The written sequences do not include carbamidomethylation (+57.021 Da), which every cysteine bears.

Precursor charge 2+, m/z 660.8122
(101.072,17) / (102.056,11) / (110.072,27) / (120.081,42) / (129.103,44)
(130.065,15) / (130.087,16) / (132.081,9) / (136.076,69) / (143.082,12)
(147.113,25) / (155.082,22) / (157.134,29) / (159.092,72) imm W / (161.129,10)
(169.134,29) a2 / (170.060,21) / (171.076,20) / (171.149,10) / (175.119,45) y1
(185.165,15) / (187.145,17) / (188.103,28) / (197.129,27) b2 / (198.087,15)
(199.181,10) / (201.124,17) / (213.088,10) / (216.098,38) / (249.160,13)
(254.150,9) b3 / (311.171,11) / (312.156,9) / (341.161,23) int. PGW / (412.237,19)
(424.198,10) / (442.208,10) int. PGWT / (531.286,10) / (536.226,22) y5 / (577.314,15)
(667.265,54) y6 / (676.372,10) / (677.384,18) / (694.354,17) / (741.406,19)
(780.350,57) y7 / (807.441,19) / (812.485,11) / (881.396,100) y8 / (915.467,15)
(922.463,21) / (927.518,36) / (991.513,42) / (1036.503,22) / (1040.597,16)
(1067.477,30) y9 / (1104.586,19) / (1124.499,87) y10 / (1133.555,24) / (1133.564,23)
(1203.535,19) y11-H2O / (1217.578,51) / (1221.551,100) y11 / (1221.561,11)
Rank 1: VPGWTLMCSGGR - 99%
Modified residues: only the fixed ones | Monoisotopic mass: 1319.6115 Da | Explained intensity: 40% | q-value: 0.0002 | Species: Trypanosoma brucei | Residues whose order the peaks leave open: C8-G11

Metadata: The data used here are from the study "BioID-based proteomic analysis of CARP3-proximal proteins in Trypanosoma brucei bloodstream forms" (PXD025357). Sample from Trypanosoma brucei. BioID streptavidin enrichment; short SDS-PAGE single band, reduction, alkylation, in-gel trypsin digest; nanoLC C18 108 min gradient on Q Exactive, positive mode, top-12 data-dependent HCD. Recorded for this sample: material: cells; time: bloodstream form. The proteins underwent trypsin digestion. Acquisition was done on Q Exactive. The peak lists were processed by MaxQuant, which moves fragments of known charge to their 1+ m/z.